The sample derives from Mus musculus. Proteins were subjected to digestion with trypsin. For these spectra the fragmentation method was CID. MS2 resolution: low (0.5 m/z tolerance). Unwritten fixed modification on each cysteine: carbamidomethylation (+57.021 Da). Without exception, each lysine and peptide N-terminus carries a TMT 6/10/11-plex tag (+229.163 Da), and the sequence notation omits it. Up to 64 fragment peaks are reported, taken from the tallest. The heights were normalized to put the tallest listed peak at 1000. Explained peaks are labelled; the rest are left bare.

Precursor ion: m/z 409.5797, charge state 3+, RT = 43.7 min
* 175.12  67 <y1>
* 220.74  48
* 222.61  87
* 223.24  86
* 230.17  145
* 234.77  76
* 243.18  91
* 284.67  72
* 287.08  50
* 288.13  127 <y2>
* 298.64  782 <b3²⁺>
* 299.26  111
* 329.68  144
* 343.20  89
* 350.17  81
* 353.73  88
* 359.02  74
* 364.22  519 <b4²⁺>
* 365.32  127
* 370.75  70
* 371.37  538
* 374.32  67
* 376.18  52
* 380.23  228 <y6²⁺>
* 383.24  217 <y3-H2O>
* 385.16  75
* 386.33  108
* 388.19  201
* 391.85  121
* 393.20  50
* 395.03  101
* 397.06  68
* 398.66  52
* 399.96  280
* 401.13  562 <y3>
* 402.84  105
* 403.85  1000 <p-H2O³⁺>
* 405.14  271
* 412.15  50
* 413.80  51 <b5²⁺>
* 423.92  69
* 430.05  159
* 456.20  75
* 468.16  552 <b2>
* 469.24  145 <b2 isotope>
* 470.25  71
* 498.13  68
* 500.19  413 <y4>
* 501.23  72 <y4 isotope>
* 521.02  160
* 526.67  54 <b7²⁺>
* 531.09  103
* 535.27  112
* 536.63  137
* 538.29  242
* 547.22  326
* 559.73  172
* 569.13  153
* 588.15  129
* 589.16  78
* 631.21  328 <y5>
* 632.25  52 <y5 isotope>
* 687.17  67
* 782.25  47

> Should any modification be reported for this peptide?
The answer is no.

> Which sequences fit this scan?
THQMVLLR (firm)

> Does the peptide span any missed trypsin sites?
Missed cleavages: none.

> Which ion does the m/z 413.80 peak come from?
Ion b5²⁺ is the peak at m/z 413.80: the first 5 residues (THQMV), charge 2+.

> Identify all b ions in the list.
b2, b3, b4, b5 and b7.